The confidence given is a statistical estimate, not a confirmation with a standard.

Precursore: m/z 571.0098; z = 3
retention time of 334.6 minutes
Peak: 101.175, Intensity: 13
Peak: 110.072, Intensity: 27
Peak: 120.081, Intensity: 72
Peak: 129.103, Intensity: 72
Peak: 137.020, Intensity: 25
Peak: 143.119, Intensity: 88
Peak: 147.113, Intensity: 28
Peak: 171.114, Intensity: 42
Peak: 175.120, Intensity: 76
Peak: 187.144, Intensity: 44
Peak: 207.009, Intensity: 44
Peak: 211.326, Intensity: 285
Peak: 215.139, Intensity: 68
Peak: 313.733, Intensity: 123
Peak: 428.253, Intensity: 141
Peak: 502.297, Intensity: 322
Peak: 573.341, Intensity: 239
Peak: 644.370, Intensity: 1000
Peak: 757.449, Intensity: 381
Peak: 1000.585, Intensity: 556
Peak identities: {"y1": 147.11, "y6": 502.30, "y7": 573.34, "y8": 644.37, "y9": 757.45, "y12": 1000.59, "b2": 171.11, "y1-H2O": 129.10, "a2": 143.12, "int. LT-CO": 187.14, "int. LT": 215.14}
What it could be:
1. GILTGLGVAATLAAAAAAAK: 0.90
Modified residues: none; Elemental formula: C76H135N21O23; Calculated mass: 1710.0040 Da; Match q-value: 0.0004; Species: Toxoplasma gondii; Precursor neutral mass: 1710.008 Da; Order not fixed by the main ion series: G1-I2, L3-V8, A9-T11

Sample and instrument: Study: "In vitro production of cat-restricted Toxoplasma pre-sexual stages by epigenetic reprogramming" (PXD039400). Species in the dataset: Homo sapiens and Toxoplasma gondii RH. Infected human fibroblasts were lysed in cell lysis buffer. Proteins were stacked on a NuPAGE gel and digested in-gel with trypsin. NanoLC-MS/MS used a 200 cm µPAC column, a 360-min gradient and a Q Exactive HF. Sample conditions: strain: RH AP2XII-1 mAID / AP2XI-2 mAID; material: infected human foreskin fibroblast cells; genotype: AP2XII-1 and AP2XI-2 conditional double knockdown (auxin-inducible degron); treatment: indole-3-acetic acid (AP2 depletion); time: 48 h; medium: DMEM with 10% fetal bovine serum. Digestion protease: trypsin. Data acquired on Q Exactive HF.